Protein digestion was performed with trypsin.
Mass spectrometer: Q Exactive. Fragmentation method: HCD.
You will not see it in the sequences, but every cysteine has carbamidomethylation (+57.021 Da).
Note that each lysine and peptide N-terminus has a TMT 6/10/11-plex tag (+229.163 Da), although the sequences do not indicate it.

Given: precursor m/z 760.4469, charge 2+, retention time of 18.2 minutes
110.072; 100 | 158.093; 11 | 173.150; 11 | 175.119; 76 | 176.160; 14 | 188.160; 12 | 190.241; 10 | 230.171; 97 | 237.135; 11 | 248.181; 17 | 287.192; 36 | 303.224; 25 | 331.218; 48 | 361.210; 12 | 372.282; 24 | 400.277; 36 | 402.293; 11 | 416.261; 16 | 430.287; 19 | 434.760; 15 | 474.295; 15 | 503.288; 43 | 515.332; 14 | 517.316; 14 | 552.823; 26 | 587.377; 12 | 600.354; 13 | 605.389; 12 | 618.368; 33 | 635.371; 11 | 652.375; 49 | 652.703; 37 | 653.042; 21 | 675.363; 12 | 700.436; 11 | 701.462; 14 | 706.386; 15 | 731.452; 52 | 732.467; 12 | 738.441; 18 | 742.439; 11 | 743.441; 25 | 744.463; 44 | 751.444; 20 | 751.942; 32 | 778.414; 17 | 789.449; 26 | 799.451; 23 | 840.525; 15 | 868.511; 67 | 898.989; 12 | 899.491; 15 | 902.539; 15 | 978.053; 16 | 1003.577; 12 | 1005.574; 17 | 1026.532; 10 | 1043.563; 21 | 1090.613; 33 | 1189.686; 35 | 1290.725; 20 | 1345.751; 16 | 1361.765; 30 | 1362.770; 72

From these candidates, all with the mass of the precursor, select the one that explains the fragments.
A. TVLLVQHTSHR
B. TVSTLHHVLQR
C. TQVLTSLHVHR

It's B: TVSTLHHVLQR. The b and y ions that match come to 5 for A, 18 for B and 3 for C.

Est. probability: 0.90
Peak annotations:
| m/z | ion |
|---|---|
| 175.12 | y1+ |
| 416.26 | y3+ |
| 515.33 | y4+ |
| 789.45 | y6+ |
| 902.54 | y7+ |
| 1003.58 | y8+ |
| 1090.61 | y9+ |
| 1189.69 | y10+ |
| 331.22 | b1+ |
| 430.29 | b2+ |
| 517.32 | b3+ |
| 618.37 | b4+ |
| 731.45 | b5+ |
| 868.51 | b6+ |
| 434.76 | b6++ |
| 1005.57 | b7+ |
| 503.29 | b7++ |
| 552.82 | b8++ |
| 158.09 | y1-NH3+ |
| 635.37 | y5-NH3+ |
| 600.35 | b4-H2O+ |
| 303.22 | a1+ |
| 402.29 | a2+ |
| 751.44 | p-H2O++ |
| 751.94 | p-NH3++ |
| 237.14 | internal-HV |
| 110.07 | immonium H |
| 230.17 | tag ion |